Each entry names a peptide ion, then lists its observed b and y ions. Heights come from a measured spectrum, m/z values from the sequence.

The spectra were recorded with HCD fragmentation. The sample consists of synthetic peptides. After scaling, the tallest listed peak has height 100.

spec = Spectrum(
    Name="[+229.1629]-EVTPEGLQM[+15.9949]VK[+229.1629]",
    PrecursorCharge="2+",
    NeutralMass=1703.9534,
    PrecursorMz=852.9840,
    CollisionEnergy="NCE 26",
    peaks=[(359.2128, 33, "b1"), (376.2757, 44, "y1"), (458.2812, 44, "b2"), (475.3441, 17, "y2"), (559.3289, 100, "b3"), (573.8231, 6, "y8^2"), (750.4381, 6, "y4"), (785.4243, 22, "b5"), (920.5436, 28, "y6"), (955.5298, 6, "b7"), (1146.6390, 83, "y8"), (1247.6866, 33, "y9"), (1329.6921, 22, "b10"), (1346.7551, 17, "y10")]
)

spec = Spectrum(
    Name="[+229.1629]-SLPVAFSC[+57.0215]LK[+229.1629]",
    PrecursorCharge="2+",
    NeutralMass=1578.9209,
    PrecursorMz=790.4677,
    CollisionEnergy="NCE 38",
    peaks=[(317.2022, 100, "b1"), (376.2757, 37, "y1"), (430.2863, 88, "b2"), (489.3598, 15, "y2"), (527.3391, 7, "b3"), (575.8282, 2, "y8^2"), (626.4075, 23, "b4"), (632.3702, 2, "y9^2"), (649.3904, 18, "y3"), (697.4446, 25, "b5"), (736.4225, 32, "y4"), (844.5130, 9, "b6"), (883.4909, 25, "y5"), (931.5450, 6, "b7"), (954.5280, 29, "y6"), (1053.5964, 8, "y7"), (1091.5757, 5, "b8"), (1150.6492, 64, "y8"), (1204.6598, 3, "b9"), (1263.7333, 8, "y9")]
)

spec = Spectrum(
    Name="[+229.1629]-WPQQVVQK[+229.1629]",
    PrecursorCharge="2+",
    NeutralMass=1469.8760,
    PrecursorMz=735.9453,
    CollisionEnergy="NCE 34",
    peaks=[(376.2757, 23, "y1"), (416.2495, 100, "b1"), (504.3343, 28, "y2"), (513.3023, 1, "b2"), (528.3242, 14, "y7^2"), (603.4027, 28, "y3"), (641.3608, 5, "b3"), (702.4711, 14, "y4"), (769.4194, 9, "b4"), (830.5297, 11, "y5"), (868.4879, 8, "b5"), (958.5883, 4, "y6"), (967.5563, 5, "b6"), (1055.6411, 62, "y7"), (1095.6149, 3, "b7")]
)

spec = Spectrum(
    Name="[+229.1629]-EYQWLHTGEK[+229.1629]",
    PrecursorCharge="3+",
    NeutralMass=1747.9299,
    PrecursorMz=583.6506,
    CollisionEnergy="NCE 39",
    peaks=[(332.1974, 3, "y4^2"), (359.2128, 21, "b1"), (376.2757, 32, "y1"), (400.7268, 10, "y5^2"), (457.2689, 1, "y6^2"), (505.3183, 11, "y2"), (522.2761, 26, "b2"), (543.7822, 4, "b6^2"), (562.3398, 65, "y3"), (594.3060, 3, "b7^2"), (650.3347, 100, "b3"), (663.3875, 70, "y4"), (687.3380, 2, "b9^2"), (800.4464, 20, "y5"), (836.4140, 48, "b4"), (913.5305, 3, "y6"), (949.4981, 22, "b5")]
)

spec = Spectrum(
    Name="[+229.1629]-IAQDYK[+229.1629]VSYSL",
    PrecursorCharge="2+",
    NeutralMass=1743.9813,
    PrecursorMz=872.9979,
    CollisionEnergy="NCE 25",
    peaks=[(219.1339, 5, "y2"), (343.2543, 50, "b1"), (414.2914, 32, "b2"), (542.3500, 32, "b3"), (589.3527, 32, "b6^2"), (638.8869, 78, "b7^2"), (657.3769, 97, "b4"), (682.4030, 70, "b8^2"), (763.9346, 100, "b9^2"), (807.4506, 95, "b10^2"), (820.4402, 8, "b5"), (925.5556, 8, "y6"), (1088.6189, 62, "y7"), (1177.6981, 6, "b6"), (1203.6459, 10, "y8"), (1331.7045, 13, "y9"), (1402.7416, 33, "y10")]
)

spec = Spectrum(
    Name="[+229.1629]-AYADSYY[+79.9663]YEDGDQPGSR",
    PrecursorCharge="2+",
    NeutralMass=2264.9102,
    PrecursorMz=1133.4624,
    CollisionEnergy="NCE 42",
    peaks=[(175.1190, 42, "y1"), (262.1510, 9, "y2"), (301.2073, 73, "b1"), (416.2252, 49, "y4"), (464.2707, 38, "b2"), (535.3077, 11, "b3"), (544.2838, 100, "y5"), (650.3347, 70, "b4"), (716.3322, 63, "y7"), (737.3668, 28, "b5"), (831.3591, 7, "y8"), (900.4301, 17, "b6"), (1143.4597, 8, "b7")]
)

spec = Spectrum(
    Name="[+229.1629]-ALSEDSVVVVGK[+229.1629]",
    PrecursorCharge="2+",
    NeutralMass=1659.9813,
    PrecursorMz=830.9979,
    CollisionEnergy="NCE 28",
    peaks=[(301.2073, 53, "b1"), (376.2757, 28, "y1"), (414.2914, 48, "b2"), (433.2972, 100, "y2"), (501.3234, 19, "b3"), (532.3656, 64, "y3"), (630.3660, 18, "b4"), (631.4340, 46, "y4"), (730.5024, 39, "y5"), (745.3929, 63, "b5"), (829.5709, 9, "y6"), (832.4250, 20, "b6"), (916.6029, 36, "y7"), (931.4934, 28, "b7"), (1030.5618, 27, "b8"), (1129.6302, 20, "b9"), (1160.6724, 4, "y9"), (1228.6986, 11, "b10"), (1247.7045, 10, "y10"), (1360.7885, 4, "y11")]
)

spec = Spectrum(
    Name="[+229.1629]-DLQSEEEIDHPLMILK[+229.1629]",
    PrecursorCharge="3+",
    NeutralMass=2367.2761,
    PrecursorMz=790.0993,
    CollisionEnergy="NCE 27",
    peaks=[(489.3598, 33, "y2"), (713.3384, 100, "b10^2"), (733.4844, 33, "y4"), (818.4068, 33, "b12^2"), (943.6212, 100, "y6"), (1288.6106, 67, "b9")]
)

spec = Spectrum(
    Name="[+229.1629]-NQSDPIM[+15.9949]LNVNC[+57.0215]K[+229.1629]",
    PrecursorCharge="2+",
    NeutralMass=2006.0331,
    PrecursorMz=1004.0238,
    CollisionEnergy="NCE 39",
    peaks=[(344.2131, 25, "b1"), (376.2757, 19, "y1"), (472.2717, 18, "b2"), (536.3064, 16, "y2"), (559.3038, 11, "b3"), (650.3493, 24, "y3"), (674.3307, 100, "b4"), (749.4177, 10, "y4"), (771.3834, 6, "b5"), (863.4606, 11, "y5"), (884.4675, 10, "b6"), (976.5447, 8, "y6"), (1031.5029, 2, "b7"), (1333.7169, 2, "y9")]
)

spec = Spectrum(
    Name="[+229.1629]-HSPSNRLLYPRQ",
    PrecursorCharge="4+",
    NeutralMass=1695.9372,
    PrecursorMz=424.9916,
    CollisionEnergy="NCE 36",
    peaks=[(147.0764, 10, "y1"), (184.1182, 47, "b1^2"), (227.6342, 12, "b2^2"), (303.1775, 5, "y2"), (303.5015, 7, "b6^3"), (341.1962, 3, "b7^3"), (367.2291, 100, "b1"), (400.2303, 56, "y3"), (415.2350, 9, "y10^3"), (454.2611, 32, "b2"), (454.7486, 19, "b6^2"), (473.2851, 3, "y7^2"), (511.2906, 6, "b7^2"), (530.3065, 19, "y8^2"), (551.3139, 7, "b3"), (563.2936, 25, "y4"), (567.8327, 13, "b8^2"), (573.8226, 77, "y9^2"), (622.3489, 75, "y10^2"), (665.8649, 11, "y11^2"), (676.3777, 12, "y5"), (789.4617, 12, "y6")]
)

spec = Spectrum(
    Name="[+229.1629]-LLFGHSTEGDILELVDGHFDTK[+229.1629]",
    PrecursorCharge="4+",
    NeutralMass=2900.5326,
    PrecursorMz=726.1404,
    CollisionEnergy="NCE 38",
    peaks=[(343.2543, 17, "b1"), (376.2757, 30, "y1"), (399.2472, 39, "b5^2"), (438.7425, 17, "y5^2"), (442.7632, 32, "b6^2"), (456.3383, 19, "b2"), (467.2532, 10, "y6^2"), (477.3234, 59, "y2"), (493.2870, 5, "b7^2"), (524.7667, 8, "y7^2"), (557.8083, 12, "b8^2"), (586.3191, 7, "b9^2"), (592.3503, 46, "y3"), (603.4067, 22, "b3"), (630.8429, 12, "y9^2"), (643.8326, 100, "b10^2"), (660.4282, 93, "b4"), (695.3642, 9, "y10^2"), (700.3746, 38, "b11^2"), (739.4188, 60, "y4"), (751.9062, 13, "y11^2"), (756.9166, 15, "b12^2"), (797.4871, 13, "b5"), (808.4483, 6, "y12^2"), (821.4379, 15, "b13^2"), (876.4777, 10, "y5"), (877.9799, 4, "b14^2"), (884.5192, 4, "b6"), (894.4725, 8, "y14^2"), (933.4991, 23, "y6"), (1048.5261, 23, "y7"), (1147.5945, 9, "y8"), (1260.6786, 8, "y9"), (1389.7212, 6, "y10"), (1502.8052, 4, "y11")]
)